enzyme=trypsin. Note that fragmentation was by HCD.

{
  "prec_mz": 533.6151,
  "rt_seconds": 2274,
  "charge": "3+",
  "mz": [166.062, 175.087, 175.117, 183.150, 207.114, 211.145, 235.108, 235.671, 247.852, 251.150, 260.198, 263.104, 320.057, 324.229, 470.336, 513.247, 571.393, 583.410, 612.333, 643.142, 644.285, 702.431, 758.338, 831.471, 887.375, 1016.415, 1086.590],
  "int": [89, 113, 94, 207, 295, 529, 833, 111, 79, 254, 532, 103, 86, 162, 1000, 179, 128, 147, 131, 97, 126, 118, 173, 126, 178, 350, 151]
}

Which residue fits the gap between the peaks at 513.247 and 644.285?
That is a gap of 131.038, so it matches methionine (M) (residue mass 131.040).

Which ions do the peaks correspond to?
* 183.150 = int(IP-CO)
* 211.145 = int(IP)
* 235.108 = a2
* 235.671 = y4²⁺
* 251.150 = int(LH)
* 260.198 = y2
* 263.104 = b2
* 324.229 = int(IPI)
* 470.336 = y4
* 513.247 = b4
* 612.333 = y10²⁺
* 644.285 = b5
* 758.338 = b6
* 887.375 = b7
* 1016.415 = b8
* 1086.590 = y9

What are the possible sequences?
DFLHMNEEIPIIK [0.99]

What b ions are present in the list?
b2, b4, b5, b6, b7 and b8.

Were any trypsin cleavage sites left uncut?
No missed sites.